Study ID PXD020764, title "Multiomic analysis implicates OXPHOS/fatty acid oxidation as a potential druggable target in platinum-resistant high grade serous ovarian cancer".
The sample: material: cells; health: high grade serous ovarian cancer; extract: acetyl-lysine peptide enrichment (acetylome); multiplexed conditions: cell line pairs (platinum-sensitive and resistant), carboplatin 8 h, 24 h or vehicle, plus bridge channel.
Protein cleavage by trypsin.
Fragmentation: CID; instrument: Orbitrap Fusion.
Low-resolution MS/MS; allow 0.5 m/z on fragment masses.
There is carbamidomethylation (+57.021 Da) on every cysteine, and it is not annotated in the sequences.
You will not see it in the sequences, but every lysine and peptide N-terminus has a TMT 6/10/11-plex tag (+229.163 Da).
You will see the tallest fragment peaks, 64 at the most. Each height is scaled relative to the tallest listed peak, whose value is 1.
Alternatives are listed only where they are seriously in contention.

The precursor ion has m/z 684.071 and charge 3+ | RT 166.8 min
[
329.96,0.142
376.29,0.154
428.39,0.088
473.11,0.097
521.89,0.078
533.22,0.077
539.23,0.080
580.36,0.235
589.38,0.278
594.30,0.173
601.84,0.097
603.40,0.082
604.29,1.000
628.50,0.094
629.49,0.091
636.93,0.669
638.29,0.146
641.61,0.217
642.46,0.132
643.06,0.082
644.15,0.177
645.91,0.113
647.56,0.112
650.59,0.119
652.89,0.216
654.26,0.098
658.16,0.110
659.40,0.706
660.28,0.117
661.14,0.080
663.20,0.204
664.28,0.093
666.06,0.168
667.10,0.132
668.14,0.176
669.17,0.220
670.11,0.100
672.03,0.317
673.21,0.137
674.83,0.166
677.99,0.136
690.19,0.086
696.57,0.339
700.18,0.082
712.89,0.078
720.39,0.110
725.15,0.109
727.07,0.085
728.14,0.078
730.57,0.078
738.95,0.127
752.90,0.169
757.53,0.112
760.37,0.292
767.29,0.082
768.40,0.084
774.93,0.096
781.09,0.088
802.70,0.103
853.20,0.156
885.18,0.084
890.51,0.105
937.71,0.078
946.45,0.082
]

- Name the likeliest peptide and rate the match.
    LTFSVIWTLTPEGK 99%

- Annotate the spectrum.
  m/z 376.29: y1+
m/z 589.38: b8++
m/z 636.93: b9-H2O++ or y9++
m/z 645.91: b9++
m/z 659.40: y4+
m/z 660.28: y4+ iso1
m/z 696.57: b10++
m/z 730.57: y11++
m/z 760.37: y5+
m/z 890.51: b6+

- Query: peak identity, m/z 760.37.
  Peak m/z 760.37 -> y5+: the last 5 residues (TPEGK), charge 1+.

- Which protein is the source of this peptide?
  DIS3-like exonuclease 2 (DIS3L2, Q8IYB7), residues 462 to 475.